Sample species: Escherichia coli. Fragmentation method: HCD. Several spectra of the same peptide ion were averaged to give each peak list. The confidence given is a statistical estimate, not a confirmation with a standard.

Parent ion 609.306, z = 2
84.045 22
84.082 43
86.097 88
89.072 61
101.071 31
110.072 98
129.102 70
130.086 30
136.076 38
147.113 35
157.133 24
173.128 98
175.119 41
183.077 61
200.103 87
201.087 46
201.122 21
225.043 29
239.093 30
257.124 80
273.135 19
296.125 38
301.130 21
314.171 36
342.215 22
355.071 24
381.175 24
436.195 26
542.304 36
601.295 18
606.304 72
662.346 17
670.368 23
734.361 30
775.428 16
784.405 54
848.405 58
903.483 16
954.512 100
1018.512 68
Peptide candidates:
1) AQGLNQGLNM[Oxidation]R (very high, 99%)
Formula: C48H84N18O17S
Bonds covered: 7 of 10
Protein's organism: Escherichia coli
Residues the ladder does not order: A1-Q2, G7-L8, N9-M10
Ion assignments: 84.05 is imm Q-NH3 | 86.10 is imm L/I | 101.07 is imm Q | 175.12 is y1 | 183.08 is b2-NH3 | 200.10 is b2 | 257.12 is b3 | 436.20 is y3 | 542.30 is y5-CH4SO | 606.30 is y5 | 670.37 is y6-CH4SO | 734.36 is y6 | 784.41 is y7-CH4SO | 848.41 is y7 | 954.51 is y9-CH4SO | 1018.51 is y9